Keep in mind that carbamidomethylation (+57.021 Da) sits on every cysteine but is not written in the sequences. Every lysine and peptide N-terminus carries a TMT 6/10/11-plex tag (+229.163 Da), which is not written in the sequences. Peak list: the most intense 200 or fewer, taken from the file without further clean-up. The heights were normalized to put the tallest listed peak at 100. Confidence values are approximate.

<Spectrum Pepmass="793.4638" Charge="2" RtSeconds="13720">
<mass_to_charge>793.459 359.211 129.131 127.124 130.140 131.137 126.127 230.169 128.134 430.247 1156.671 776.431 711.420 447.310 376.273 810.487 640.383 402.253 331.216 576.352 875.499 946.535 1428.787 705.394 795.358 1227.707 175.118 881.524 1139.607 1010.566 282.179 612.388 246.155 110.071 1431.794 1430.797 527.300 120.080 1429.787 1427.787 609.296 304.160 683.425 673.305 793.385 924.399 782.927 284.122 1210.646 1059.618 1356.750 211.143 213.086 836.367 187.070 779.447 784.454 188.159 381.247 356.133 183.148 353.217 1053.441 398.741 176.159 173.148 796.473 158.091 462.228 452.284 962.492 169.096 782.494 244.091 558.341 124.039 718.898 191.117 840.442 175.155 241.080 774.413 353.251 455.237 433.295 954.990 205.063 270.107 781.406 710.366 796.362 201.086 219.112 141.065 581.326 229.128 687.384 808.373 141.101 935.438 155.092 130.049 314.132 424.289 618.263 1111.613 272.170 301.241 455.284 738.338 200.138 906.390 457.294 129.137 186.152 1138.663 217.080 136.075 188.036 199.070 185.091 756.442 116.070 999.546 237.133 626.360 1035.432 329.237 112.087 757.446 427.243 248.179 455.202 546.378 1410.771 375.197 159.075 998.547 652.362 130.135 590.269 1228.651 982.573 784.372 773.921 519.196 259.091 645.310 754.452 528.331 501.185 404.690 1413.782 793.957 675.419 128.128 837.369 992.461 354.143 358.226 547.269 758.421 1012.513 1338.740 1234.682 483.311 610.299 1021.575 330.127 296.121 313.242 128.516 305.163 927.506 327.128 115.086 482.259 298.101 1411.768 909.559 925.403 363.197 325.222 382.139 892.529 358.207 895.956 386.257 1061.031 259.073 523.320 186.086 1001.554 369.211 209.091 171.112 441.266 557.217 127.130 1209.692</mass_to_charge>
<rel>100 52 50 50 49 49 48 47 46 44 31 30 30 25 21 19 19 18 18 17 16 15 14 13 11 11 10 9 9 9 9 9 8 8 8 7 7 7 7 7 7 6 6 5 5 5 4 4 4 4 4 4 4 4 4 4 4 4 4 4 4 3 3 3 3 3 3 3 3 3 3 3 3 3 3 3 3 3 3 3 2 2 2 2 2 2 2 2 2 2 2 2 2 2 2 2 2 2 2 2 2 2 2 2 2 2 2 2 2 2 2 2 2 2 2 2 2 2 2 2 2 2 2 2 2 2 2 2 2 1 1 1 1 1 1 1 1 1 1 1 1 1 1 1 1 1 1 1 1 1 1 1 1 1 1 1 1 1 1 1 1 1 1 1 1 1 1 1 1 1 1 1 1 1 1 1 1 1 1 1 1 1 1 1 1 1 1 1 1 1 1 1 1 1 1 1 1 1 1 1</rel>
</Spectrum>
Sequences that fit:
1) EAPLAVAEEAK (0.99)
Elemental formula: C65[13C]8H122N14[15N]2O22
Theoretical neutral mass: 1584.9129 Da
Mass error: +0.1 ppm
Explained intensity: 74%
Order not shown by the fragments: none
Fragment ions: 376.273 y1, 447.310 y2, 576.352 y3, 705.394 y4, 776.431 y5, 875.499 y6, 946.535 y7, 1059.618 y8, 1156.671 y9, 1227.707 y10, 359.211 b1, 430.247 b2, 527.300 b3, 640.383 b4, 711.420 b5, 810.487 b6, 881.524 b7, 1010.566 b8, 1139.607 b9, 1210.646 b10, 558.341 y3-18, 687.384 y4-18, 758.421 y5-18, 1138.663 y9-18, 1209.692 y10-18, 331.216 a1, 402.253 a2, 612.388 a4, 683.425 a5, 782.494 a6, 982.573 a8, 1111.613 a9, 784.454 parent-18(2+), 793.459 parent(2+), 141.101 int(AP-28), 169.096 int(AP), 171.112 int(AV), 183.148 int(PL-28), 201.086 int(AE), 211.143 int(PL), 241.080 int(EE-18), 259.091 int(EE), 282.179 int(APL), 330.127 int(AEE), 353.217 int(APLA), 381.247 int(PLAV), 452.284 int(PLAVA), 581.326 int(PLAVAE), 230.169 tag ion, 126.127 reporter ion, 127.124 reporter ion, 127.130 reporter ion, 128.128 reporter ion, 128.134 reporter ion, 129.131 reporter ion, 129.137 reporter ion, 130.135 reporter ion, 130.140 reporter ion, 131.137 reporter ion, 793.957 parent(2+) M+1

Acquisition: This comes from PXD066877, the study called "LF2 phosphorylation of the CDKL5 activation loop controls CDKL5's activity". The origin of the sample is Chlamydomonas reinhardtii. Protein digestion was performed with trypsin. The spectra were recorded with HCD fragmentation.